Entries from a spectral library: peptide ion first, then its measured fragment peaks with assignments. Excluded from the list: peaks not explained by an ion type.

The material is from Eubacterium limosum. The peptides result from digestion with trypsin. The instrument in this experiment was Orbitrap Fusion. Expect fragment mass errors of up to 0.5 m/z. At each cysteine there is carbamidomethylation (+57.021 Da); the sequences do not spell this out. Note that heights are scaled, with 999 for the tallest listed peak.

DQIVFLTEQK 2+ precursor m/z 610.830
244.1/410 "b2", 357.2/562 "b3", 404.2/316 "y3", 456.3/452 "b4", 457.3/139 "b4 isotope"
505.3/522 "y4", 506.3/227 "y4 isotope", 601.6/799 "precursor-H2O++", 618.4/252 "y5", 716.4/411 "b6"
765.5/999 "y6", 766.5/389 "y6 isotope", 817.5/325 "b7", 864.5/720 "y7", 865.5/339 "y7 isotope"
977.7/459 "y8", 978.8/220 "y8 isotope"
ID confidence: 0.99

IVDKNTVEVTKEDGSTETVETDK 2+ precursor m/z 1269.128
692.4/201 "y6", 770.5/243 "b7", 998.6/334 "b9", 1066.6/999 "y10", 1067.6/399 "y10 isotope"
1081.6/225 "b10-H2O", 1096.9/229 "y20-H2O++", 1105.8/640 "y20++", 1138.8/174 "b21++", 1181.6/216 "y11"
1196.1/482 "b22++", 1227.9/224 "b11", 1260.6/483 "precursor-H2O++", 1292.7/238 "y12-H2O", 1310.7/341 "y12"
1438.7/273 "y13", 1471.9/710 "b13", 1472.9/609 "b13 isotope", 1539.8/596 "y14", 1540.8/330 "y14 isotope"
1638.9/236 "y15", 1639.9/224 "y15 isotope", 1767.9/243 "y16", 1845.9/175 "b17", 1947.1/183 "b18"
ID confidence: 0.99